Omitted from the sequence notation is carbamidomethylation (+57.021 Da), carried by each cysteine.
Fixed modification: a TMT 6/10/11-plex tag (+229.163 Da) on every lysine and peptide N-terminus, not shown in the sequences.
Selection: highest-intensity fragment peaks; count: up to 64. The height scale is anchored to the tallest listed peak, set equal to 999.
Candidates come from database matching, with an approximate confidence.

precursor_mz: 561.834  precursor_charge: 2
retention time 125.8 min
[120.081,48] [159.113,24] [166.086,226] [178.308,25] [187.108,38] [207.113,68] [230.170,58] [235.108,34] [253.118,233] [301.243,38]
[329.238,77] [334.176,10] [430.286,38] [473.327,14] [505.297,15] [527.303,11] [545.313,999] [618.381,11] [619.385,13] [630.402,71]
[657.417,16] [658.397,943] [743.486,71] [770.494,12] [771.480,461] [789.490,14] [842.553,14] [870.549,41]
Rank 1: VTDIIVSF [very high, 99%]
Mods: only the fixed ones
Formula: C50[13C]4H88N9[15N]O15
Intensity explained: 95%
Cleavages seen: 7 of 7
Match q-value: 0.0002
Measured neutral mass: 1121.653 Da
Specificity: one end was not made by the enzyme
Residues whose order the peaks leave open: none
What each peak is:
ion	m/z
immonium F	120.081
internal-VS-CO	159.113
y1	166.086
internal-VS	187.108
cleaved tag	230.170
y2-H2O	235.108
y2	253.118
a1	301.243
b1	329.238
y3-H2O	334.176
b2	430.286
b3-H2O	527.303
b3	545.313
a4	630.402
b4	658.397
a5	743.486
b5	771.480
a6	842.553
b6	870.549

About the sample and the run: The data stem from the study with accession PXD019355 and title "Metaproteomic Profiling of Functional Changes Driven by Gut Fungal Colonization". Sample from Mus musculus. Digestion protease: trypsin. Mass spectrometer: Orbitrap Fusion Lumos. Fragmentation method: HCD.